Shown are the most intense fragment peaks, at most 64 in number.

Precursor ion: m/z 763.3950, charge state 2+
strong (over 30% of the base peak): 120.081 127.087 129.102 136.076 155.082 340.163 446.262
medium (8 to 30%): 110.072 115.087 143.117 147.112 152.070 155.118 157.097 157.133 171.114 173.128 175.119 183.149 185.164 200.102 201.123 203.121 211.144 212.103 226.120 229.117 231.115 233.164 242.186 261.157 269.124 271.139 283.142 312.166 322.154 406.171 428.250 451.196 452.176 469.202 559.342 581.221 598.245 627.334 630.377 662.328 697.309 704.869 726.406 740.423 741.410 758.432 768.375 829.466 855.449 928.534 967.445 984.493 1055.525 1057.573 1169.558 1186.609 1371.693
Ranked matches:
1) GPNAEEVAQALKDLA (99%)
Calculated monoisotopic mass: 1524.7784 Da | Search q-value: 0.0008
Peak labels: 446.262 y4, 559.342 y5 +L, 630.377 y6 +A, 758.432 y7 +Q, 829.466 y8 +A, 928.534 y9 +V, 1057.573 y10 +E, 1186.609 y11 +E, 1371.693 y13 +NA, 155.082 b2 +GP, 269.124 b3 +N, 340.163 b4 +A, 469.202 b5 +E, 598.245 b6 +E, 697.309 b7 +V, 967.445 b10 +AQA, 662.328 b13²⁺ +LKD, 428.250 y4-H2O, 740.423 y7-H2O, 741.410 y7-NH3, 322.154 b4-H2O, 451.196 b5-H2O, 452.176 b5-NH3, 581.221 b6-NH3, 127.087 a2, 312.166 a4, 143.117 VA-CO internal, 171.114 VA internal, 200.102 AQ internal, 201.123 EV-CO internal, 212.103 PN internal, 229.117 EV internal, 242.186 LK internal, 271.139 AQA internal

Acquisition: Organisms in this study: Anaerostipes caccae and Pseudoramibacter alactolyticus. Mid-exponential cell pellets lysed by bead beating in deoxycholate/B-PER, TCA precipitation, reduction/alkylation, trypsin digestion, C18 tip cleanup; label-free nanoLC-MS/MS on Q Exactive, C18, positive mode, Top10 DDA. The sample: material: cells; time: mid-exponential phase. The peptides result from digestion with trypsin. Note that the data were acquired on Q Exactive with HCD fragmentation.